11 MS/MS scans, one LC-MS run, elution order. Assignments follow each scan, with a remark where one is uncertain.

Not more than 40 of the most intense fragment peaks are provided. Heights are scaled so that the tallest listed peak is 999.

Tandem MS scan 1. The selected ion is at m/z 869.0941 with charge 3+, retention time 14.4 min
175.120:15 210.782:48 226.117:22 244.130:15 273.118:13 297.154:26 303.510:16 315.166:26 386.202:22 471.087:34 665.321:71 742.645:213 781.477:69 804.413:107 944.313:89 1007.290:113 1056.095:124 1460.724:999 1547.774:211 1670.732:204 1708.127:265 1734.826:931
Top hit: ATAAAEASGGAVTSPSSSANLTAAEKER
Estimated confidence: 90%
Fragment matches:
175.120,y(1)
226.117,b(3)-H2O
244.130,b(3)
273.118,internal SAN
297.154,b(4)-H2O
315.166,b(4)
386.202,b(5)
804.413,y(7)
1460.724,y(14)
1547.774,y(15)
1670.732,b(20)-H2O

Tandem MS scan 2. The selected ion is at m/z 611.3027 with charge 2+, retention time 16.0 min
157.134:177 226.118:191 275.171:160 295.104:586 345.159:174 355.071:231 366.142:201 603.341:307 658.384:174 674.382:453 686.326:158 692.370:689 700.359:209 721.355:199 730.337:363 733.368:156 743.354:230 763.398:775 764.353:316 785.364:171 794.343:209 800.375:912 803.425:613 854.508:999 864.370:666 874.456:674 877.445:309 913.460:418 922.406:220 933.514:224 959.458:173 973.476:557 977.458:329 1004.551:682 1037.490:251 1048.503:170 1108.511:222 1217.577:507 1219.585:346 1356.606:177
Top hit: IAC(cam)LDM(ox)NLQK
Estimated confidence: 90%
Fragment matches:
157.134,a(2)
275.171,y(2)
345.159,b(3)
700.359,y(6)-CH4SO
764.353,y(6)
877.445,y(7)
973.476,y(8)-CH4SO
1108.511,y(9)

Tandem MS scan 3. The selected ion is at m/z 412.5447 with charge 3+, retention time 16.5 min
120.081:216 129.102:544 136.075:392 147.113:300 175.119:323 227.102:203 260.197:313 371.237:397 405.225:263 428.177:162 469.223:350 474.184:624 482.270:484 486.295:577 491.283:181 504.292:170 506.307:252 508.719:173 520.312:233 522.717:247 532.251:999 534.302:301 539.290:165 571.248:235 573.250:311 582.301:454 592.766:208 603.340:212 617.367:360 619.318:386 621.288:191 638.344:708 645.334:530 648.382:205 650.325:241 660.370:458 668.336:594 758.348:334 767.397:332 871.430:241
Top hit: RVPEADVFM(ox)R
Estimated confidence: 90%
Fragment matches:
120.081,b(2)-NH3²⁺
175.119,y(1)
405.225,y(3)-CH4SO
469.223,y(3)
482.270,b(4)
504.292,y(4)-CH4SO
619.318,y(5)-CH4SO
650.325,b(6)-H2O
668.336,b(6)

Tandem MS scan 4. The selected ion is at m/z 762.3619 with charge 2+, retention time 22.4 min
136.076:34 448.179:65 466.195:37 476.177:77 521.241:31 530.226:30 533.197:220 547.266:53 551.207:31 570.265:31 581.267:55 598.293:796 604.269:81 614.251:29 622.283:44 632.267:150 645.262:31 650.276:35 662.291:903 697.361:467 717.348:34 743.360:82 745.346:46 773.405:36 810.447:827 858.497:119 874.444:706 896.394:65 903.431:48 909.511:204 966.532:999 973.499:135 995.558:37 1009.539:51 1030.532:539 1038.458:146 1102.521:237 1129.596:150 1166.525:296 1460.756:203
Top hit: ESGGYGVIVPQM(ox)RD
Estimated confidence: 90%
Fragment matches:
136.076,imm Y
476.177,b(5)-H2O
533.197,b(6)-H2O
551.207,b(6)
598.293,y(5)-CH4SO
622.283,a(7)
632.267,b(7)-H2O
645.262,y(5)-NH3
650.276,b(7)
662.291,y(5)
697.361,y(6)-CH4SO
745.346,b(8)-H2O
810.447,y(7)-CH4SO
874.444,y(7)
909.511,y(8)-CH4SO
966.532,y(9)-CH4SO
1030.532,y(9)
1129.596,y(10)-CH4SO

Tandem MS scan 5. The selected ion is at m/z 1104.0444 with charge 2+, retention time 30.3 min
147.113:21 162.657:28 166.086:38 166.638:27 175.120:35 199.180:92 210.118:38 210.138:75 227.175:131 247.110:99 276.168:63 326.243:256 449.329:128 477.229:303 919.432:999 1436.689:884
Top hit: ILVM(ox)PSNQQNFNNTLDNTK
Estimated confidence: 90%
Fragment matches:
147.113,y(1)
199.180,a(2)
227.175,b(2)
247.110,internal VM(ox)
326.243,b(3)
477.229,y(4)
1436.689,y(12)

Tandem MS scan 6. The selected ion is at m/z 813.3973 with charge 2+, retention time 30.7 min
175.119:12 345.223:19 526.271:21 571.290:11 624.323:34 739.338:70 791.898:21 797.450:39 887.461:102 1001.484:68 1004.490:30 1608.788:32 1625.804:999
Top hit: (pyro)-QLRQDDYVVSTYR
Estimated confidence: 90%
Fragment matches:
175.119,y(1)
526.271,y(4)
739.338,b(6)
887.461,y(7)
1001.484,b(8)
1625.804,prec

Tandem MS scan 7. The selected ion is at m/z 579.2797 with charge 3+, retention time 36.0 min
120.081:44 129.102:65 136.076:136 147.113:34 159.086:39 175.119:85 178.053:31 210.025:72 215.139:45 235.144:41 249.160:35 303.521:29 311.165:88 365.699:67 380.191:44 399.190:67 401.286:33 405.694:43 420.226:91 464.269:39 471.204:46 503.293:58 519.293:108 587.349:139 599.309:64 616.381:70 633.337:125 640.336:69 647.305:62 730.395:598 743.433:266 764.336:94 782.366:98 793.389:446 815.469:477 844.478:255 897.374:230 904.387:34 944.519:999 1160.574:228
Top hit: YGLGC(cam)GIGNNPNVC(cam)LK
Estimated confidence: 90%
Fragment matches:
129.102,y(1)-H2O
136.076,imm Y
147.113,y(1)
365.699,y(6)²⁺
420.226,y(3)
471.204,internal PNVC(cam)
519.293,y(4)
633.337,y(5)
730.395,y(6)

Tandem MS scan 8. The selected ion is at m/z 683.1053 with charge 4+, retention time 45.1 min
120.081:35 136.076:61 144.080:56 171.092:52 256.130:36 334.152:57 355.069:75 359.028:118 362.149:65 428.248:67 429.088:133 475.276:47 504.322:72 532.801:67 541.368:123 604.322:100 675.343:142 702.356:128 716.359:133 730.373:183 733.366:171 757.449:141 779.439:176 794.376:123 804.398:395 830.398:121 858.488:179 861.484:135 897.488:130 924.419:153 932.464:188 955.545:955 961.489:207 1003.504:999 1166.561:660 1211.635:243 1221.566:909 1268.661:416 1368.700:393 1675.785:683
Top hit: KQTDRPAVSIDGYEDVPTSEPALLK
Estimated confidence: 90%
Fragment matches:
120.081,b(2)-H2O²⁺
136.076,imm Y
171.092,b(3)-NH3²⁺
541.368,y(5)
716.359,b(13)²⁺
757.449,y(7)
858.488,y(8)
955.545,y(9)
1211.635,b(11)
1268.661,b(12)
1675.785,b(15)

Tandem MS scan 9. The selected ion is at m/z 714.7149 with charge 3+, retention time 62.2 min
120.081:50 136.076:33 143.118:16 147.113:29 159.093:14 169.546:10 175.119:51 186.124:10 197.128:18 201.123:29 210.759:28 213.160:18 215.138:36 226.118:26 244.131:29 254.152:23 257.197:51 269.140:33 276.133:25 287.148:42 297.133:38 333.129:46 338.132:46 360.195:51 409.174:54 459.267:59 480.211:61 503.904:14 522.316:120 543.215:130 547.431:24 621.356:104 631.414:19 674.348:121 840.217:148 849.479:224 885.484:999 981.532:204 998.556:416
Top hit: QWITDTGVDKIGQQLVNAR
Estimated confidence: 90%
Fragment matches:
159.093,imm W
175.119,y(1)
197.128,internal IT-H2O
213.160,internal LV
215.138,internal IT
244.131,internal DK
287.148,a(2)
297.133,b(2)-H2O
360.195,y(3)
459.267,y(4)
621.356,y(11)²⁺
885.484,y(8)
981.532,y(9)-NH3
998.556,y(9)

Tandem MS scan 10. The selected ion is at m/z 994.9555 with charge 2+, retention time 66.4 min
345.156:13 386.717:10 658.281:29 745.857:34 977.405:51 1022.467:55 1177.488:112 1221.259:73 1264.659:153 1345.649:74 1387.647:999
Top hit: GWTWAPLAEGEAASEEER
Estimated confidence: 60%
Fragment matches:
345.156,b(3)
977.405,y(9)
1177.488,y(11)
1387.647,y(13)

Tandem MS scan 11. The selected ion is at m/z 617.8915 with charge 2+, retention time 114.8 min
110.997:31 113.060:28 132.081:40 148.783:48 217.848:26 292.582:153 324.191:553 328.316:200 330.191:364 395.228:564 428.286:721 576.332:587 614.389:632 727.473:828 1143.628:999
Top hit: (pyro)-QLVALLSVPLAK
Estimated confidence: 90%
Fragment matches:
324.191,b(3)
395.228,b(4)
428.286,y(4)
614.389,y(6)
727.473,y(7)

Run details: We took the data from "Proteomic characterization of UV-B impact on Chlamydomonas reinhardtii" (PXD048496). The sample was obtained from Chlamydomonas reinhardtii. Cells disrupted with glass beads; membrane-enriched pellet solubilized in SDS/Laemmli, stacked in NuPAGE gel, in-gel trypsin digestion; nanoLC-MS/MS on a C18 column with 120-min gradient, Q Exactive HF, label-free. Proteins were proteolysed with trypsin. Spectra were acquired on Q Exactive HF.